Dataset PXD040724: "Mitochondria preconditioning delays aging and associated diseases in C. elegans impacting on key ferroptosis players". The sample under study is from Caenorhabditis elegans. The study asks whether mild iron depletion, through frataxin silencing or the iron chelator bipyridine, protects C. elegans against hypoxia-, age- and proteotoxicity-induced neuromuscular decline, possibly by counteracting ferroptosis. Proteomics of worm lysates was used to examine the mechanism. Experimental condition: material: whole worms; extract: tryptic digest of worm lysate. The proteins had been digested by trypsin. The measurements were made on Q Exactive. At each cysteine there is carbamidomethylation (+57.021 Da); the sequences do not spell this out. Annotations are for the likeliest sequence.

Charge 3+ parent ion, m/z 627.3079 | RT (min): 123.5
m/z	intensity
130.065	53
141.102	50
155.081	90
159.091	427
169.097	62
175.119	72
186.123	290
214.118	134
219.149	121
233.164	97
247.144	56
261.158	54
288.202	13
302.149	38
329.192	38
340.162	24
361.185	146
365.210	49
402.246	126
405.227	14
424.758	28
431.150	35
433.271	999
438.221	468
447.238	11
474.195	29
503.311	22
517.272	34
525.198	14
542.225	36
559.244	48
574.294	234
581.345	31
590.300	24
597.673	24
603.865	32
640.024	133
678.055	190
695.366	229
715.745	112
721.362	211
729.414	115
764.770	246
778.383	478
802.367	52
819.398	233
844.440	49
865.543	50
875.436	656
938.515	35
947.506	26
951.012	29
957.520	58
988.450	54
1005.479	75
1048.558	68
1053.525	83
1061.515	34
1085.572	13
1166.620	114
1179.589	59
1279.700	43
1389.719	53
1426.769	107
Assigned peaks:
875.436  y8
778.383  y7
438.221  y8^2
159.091  imm W
574.294  y5
819.398  b7
721.362  y6
361.185  y6^2
402.246  y3
233.164  int FL-28
155.081  int PG
1005.479  b8
175.119  y1
988.450  b8-17
261.158  int FL
802.367  b7-17
559.244  b5
302.149  int PGF
542.225  b5-17
431.150  b4
517.272  y4
1061.515  y9
474.195  int PGFGD
288.202  y2
447.238  int FLW
Best match: DSNNKFLWPGFGDNIR (confidence 99%)
PTMs: none
Formula: C85H122N24O25
Monoisotopic mass: 1878.9013 Da
Matched intensity: 49%
Protein match: Phosphoenolpyruvate carboxykinase [GTP] (pck-2, O02286)
Position in protein: 551-566
Species: Caenorhabditis elegans